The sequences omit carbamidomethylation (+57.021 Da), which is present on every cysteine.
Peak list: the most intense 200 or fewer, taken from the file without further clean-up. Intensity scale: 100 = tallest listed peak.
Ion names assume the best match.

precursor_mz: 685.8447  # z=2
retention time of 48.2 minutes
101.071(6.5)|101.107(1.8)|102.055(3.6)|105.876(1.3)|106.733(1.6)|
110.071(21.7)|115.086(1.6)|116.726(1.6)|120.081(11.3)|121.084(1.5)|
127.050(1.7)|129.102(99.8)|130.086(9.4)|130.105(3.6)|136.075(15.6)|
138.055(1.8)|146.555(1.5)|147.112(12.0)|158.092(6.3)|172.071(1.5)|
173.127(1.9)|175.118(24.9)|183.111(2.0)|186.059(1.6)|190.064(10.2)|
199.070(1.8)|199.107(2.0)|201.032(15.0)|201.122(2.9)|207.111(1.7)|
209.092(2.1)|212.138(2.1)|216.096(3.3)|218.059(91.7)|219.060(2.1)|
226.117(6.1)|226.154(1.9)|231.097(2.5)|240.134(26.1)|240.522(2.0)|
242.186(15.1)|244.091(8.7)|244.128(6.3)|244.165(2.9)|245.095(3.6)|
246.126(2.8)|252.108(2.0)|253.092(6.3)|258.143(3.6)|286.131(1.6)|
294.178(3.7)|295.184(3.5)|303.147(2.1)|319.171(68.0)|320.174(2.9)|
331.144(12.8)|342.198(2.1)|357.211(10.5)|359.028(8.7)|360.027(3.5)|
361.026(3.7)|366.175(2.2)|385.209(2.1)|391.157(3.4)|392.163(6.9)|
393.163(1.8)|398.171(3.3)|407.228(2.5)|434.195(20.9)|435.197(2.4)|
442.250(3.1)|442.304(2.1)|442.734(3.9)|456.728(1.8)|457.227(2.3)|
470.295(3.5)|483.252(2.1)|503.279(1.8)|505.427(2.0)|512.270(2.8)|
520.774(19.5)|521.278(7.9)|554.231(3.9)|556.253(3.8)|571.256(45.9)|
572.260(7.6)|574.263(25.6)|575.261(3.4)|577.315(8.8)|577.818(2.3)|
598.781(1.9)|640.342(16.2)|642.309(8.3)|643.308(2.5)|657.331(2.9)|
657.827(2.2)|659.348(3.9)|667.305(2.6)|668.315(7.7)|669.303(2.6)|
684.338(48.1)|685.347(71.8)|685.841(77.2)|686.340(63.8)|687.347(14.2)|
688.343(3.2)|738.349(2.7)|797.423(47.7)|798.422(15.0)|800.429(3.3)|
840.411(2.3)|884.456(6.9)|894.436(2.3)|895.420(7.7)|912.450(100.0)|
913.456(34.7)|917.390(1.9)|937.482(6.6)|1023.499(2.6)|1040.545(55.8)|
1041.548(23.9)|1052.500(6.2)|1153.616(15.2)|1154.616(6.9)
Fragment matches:
175.118: y1 +R
319.171: y3 +SG
434.195: y4 +D
571.256: y5 +H
797.423: y7 +II
912.450: y8 +D
456.728: y8^2
1040.545: y9 +K
520.774: y9^2
1153.616: y10 +I
577.315: y10^2
657.331: y11^2 +C
218.059: b2 +GC
331.144: b3 +I
574.263: b5 +KD
800.429: b7 +II
937.482: b8 +H
598.781: b11^2 +DSG
158.092: y1-NH3
554.231: y5-NH3
667.305: y6-NH3
894.436: y8-H2O
895.420: y8-NH3
556.253: b5-H2O
190.064: a2
303.147: a3
685.841: prec^2
242.186: internal-IK
244.128: internal-KD
253.092: internal-HD
342.198: internal-DII
357.211: internal-IKD
366.175: internal-IHD
470.295: internal-IKDI
101.107: imm(K)
110.071: imm(H)
219.060: b2+i
320.174: y3+i
435.197: y4+i
521.278: y9^2+i
572.260: y5+i
575.261: b5+i
577.818: y10^2+i
657.827: y11^2+i
686.340: prec^2+i
798.422: y7+i
913.456: y8+i
1041.548: y9+i
1154.616: y10+i
Proposed peptide: GCIKDIIHDSGR 99%
Theoretical neutral mass: 1369.6772 Da
Cleavages seen: 9 of 11
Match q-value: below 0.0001
Organism: Mytilus edulis
Residues the ladder does not order: S10-G11

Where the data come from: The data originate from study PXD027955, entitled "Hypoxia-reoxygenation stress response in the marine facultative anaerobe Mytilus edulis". The sample was sourced from Mytilus edulis. Sample details: material: digestive gland mitochondria; extract: phosphoprotein enrichment; treatment: hypoxia-reoxygenation (10 min anoxia, 15 min reoxygenation). Digestion of the proteins employed trypsin. Spectra were acquired on Q Exactive.